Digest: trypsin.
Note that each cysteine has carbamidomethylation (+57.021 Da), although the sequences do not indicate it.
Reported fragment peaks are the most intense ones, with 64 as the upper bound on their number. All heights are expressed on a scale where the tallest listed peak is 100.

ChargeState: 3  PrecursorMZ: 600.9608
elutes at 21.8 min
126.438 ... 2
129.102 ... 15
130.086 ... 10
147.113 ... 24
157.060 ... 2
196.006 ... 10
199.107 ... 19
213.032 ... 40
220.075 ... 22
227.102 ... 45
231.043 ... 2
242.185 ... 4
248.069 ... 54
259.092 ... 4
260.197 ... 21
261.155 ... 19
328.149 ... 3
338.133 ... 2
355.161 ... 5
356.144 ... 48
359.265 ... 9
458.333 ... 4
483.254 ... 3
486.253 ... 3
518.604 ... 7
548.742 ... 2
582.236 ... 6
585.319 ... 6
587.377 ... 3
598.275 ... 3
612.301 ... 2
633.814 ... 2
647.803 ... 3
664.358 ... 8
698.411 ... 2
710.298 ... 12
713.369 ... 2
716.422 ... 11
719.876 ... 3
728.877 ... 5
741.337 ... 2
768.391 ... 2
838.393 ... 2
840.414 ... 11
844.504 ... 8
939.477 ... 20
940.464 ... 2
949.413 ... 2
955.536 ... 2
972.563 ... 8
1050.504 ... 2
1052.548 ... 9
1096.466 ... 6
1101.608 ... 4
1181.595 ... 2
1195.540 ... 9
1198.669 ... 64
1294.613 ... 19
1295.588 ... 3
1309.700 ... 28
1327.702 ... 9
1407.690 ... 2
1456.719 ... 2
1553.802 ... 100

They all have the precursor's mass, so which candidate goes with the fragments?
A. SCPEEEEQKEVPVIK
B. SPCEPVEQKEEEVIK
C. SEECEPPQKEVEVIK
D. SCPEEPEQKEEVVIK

Answer: D

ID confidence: confident, 99%
Ions assigned: 147.113 (y1), 260.197 (y2), 359.265 (y3), 458.333 (y4), 587.377 (y5), 716.422 (y6), 844.504 (y7), 972.563 (y8), 1101.608 (y9), 1198.669 (y10), 1327.702 (y11), 664.358 (y11^2), 728.877 (y12^2), 486.253 (y12^3), 1553.802 (y13), 518.604 (y13^3), 248.069 (b2), 129.102 (y1-18), 130.086 (y1-17), 242.185 (y2-18), 698.411 (y6-18), 955.536 (y8-17), 1309.700 (y11-18), 719.876 (y12-18^2), 768.391 (y13-18^2), 220.075 (a2), 199.107 (int(PE-28)), 227.102 (int(PE)), 259.092 (int(EE)), 338.133 (int(PEE-18)), 355.161 (int(PEQ)), 356.144 (int(PEE)), 483.254 (int(PEQK)), 582.236 (int(PEEPE)), 612.301 (int(PEQKE)), 710.298 (int(PEEPEQ)), 741.337 (int(PEQKEE))